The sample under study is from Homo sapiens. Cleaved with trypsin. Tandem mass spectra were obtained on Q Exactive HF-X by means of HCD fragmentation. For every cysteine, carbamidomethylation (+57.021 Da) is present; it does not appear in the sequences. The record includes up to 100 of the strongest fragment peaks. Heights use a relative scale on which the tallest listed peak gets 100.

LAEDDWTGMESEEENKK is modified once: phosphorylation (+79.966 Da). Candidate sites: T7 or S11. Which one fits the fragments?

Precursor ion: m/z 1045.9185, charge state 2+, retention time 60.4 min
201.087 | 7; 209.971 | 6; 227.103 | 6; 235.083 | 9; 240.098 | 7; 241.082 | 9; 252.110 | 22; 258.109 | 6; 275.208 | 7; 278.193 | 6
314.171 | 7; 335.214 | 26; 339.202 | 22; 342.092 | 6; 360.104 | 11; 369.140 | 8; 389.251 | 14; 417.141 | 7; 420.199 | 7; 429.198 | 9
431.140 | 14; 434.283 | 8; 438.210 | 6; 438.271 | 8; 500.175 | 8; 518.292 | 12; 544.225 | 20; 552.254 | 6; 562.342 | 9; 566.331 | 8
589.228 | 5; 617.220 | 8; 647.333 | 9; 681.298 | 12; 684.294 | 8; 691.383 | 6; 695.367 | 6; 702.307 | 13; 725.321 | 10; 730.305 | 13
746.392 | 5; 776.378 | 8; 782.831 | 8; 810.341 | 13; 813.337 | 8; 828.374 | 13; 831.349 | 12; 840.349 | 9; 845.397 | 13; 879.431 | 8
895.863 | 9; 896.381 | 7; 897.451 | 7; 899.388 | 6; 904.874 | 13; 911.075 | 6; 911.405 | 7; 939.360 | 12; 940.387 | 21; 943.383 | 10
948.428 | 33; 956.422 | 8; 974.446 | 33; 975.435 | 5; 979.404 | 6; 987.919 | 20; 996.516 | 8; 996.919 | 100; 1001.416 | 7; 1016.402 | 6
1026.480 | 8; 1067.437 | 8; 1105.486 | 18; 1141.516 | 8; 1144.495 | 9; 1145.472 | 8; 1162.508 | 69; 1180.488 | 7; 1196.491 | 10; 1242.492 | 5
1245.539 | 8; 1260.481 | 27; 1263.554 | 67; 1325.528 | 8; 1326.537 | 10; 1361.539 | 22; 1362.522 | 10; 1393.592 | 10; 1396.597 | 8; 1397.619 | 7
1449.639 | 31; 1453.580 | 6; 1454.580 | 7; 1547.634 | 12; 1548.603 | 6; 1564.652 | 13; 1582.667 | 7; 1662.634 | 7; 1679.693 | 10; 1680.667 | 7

LAEDDWTGMES[Phospho]EEENKK, with S11 as the site. It is S11, and not T7, that fits b7 at 831.349, y7 at 943.383 and y10 at 1260.481.

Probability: 99%
Matched peaks: [(201.087, "int AE"), (275.208, "y2"), (314.171, "b3"), (342.092, "int EDD-H2O"), (360.104, "int EDD"), (389.251, "y3"), (417.141, "int DDW"), (429.198, "b4"), (431.140, "int AEDD"), (518.292, "y4"), (544.225, "b5"), (647.333, "y5"), (702.307, "a6"), (725.321, "y12-H3PO4++"), (730.305, "b6"), (776.378, "y6"), (782.831, "y13-H3PO4++"), (813.337, "b7-H2O"), (831.349, "b7"), (840.349, "y14-H3PO4++"), (845.397, "y7-H3PO4"), (904.874, "y15-H3PO4++"), (940.387, "y16-H3PO4++"), (943.383, "y7"), (974.446, "y8-H3PO4"), (996.919, "precursor-H3PO4++"), (1105.486, "y9-H3PO4"), (1162.508, "y10-H3PO4"), (1260.481, "y10"), (1263.554, "y11-H3PO4"), (1361.539, "y11"), (1449.639, "y12-H3PO4"), (1564.652, "y13-H3PO4"), (1662.634, "y13"), (1679.693, "y14-H3PO4")]